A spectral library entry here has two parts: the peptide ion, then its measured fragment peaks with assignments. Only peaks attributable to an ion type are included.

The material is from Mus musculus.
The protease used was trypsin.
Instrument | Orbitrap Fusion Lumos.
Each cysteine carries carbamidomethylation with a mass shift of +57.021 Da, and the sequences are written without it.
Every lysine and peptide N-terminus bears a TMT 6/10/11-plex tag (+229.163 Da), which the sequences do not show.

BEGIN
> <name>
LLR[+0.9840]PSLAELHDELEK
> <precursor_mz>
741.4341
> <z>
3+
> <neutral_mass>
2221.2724
m/z	Height	annotation
230.171	100.0	cleaved tag
280.166	6.8	int(PSL-H2O)
298.177	7.5	int(PSL)
307.216	6.7	b3++
315.260	12.5	a1
343.255	34.9	b1
358.162	5.5	int(DEL)
364.126	10.2	int(HDE-H2O)
366.178	5.9	int(LHD)
369.214	7.0	int(PSLA)
376.276	68.2	y1
382.136	7.2	int(HDE)
390.253	6.5	b5-H2O++
456.339	28.5	b2
487.308	5.4	y2-H2O
495.221	8.1	int(ELHD)
498.257	7.9	int(PSLAE)
500.270	13.8	y6++
505.319	38.7	y2
596.397	33.0	b3-NH3
613.424	31.6	b3
618.403	32.5	y3
729.436	8.8	y4-H2O
747.446	35.0	y4
748.390	23.7	y11-NH3++
779.498	9.8	b5-H2O
780.486	10.9	b5-NH3
797.509	12.1	b5
862.472	61.0	y5
893.568	6.2	b6-NH3
910.596	5.4	b6
981.629	7.9	b7
999.531	25.8	y6
1093.645	9.5	b8-NH3
1110.672	12.7	b8
1112.613	5.7	y7
END
Est. probability: 0.90

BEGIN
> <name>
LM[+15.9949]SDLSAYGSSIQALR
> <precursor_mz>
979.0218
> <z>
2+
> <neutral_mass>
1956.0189
m/z	Height	annotation
136.076	21.9	imm(Y)
158.093	6.7	y1-NH3
175.119	38.9	y1
230.171	100.0	cleaved tag
271.177	6.3	y2-NH3
288.204	3.2	y2
313.188	3.9	int(IQA)
315.260	37.1	a1
342.215	3.7	y3-NH3
343.255	30.3	b1
359.241	4.8	y3
426.292	11.7	b2-CH4SO
470.272	3.0	y4-NH3
490.291	3.0	b2
600.384	4.0	y5
628.352	36.8	b4-CH4SO
687.416	5.8	y6
692.349	4.8	b4
741.435	9.1	b5-CH4SO
805.434	3.3	b5
828.468	10.1	b6-CH4SO
831.470	7.5	y8
892.468	4.6	b6
899.506	15.3	b7-CH4SO
947.021	18.4	prec-CH4SO++
963.505	3.0	b7
994.533	4.8	y9
1062.570	5.3	b8-CH4SO
1065.574	7.0	y10
1152.603	9.9	y11
1206.616	12.5	b10-CH4SO
1248.662	2.9	y12-NH3
1265.688	33.6	y12
1293.654	2.9	b11-CH4SO
1380.712	10.4	y13
1467.749	10.3	y14
1550.785	16.8	y15-CH4SO
END
Est. probability: 0.99

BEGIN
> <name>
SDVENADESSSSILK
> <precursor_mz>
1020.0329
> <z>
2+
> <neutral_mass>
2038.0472
m/z	Height	annotation
186.088	3.0	int(NA)
226.083	2.1	int(EN-H2O)
230.171	88.2	cleaved tag
244.093	3.4	int(EN)
289.208	6.0	a1
317.203	12.6	b1
376.276	70.3	y1
414.219	3.1	b2-H2O
430.157	2.6	int(ENAD)
432.229	100.0	b2
489.360	24.5	y2
503.303	6.1	a3
531.298	23.3	b3
602.445	9.2	y3
632.347	9.0	a4
660.341	27.1	b4
689.476	9.7	y4
746.389	8.3	a5
774.383	18.3	b5
776.507	7.2	y5
817.428	5.6	a6
845.420	13.4	b6
863.538	5.3	y6
943.430	5.6	b7-NH3
950.573	6.3	y7
960.446	27.1	b7
1061.501	3.0	a8
1061.601	2.6	y8-H2O
1079.615	6.8	y8
1089.489	6.6	b8
1194.646	4.1	y9
1235.552	3.0	a10
1263.554	3.0	b10
1379.724	3.6	y11
1419.605	4.5	b12-H2O
1420.609	4.6	b12-H2O iso1
END
Est. probability: 0.99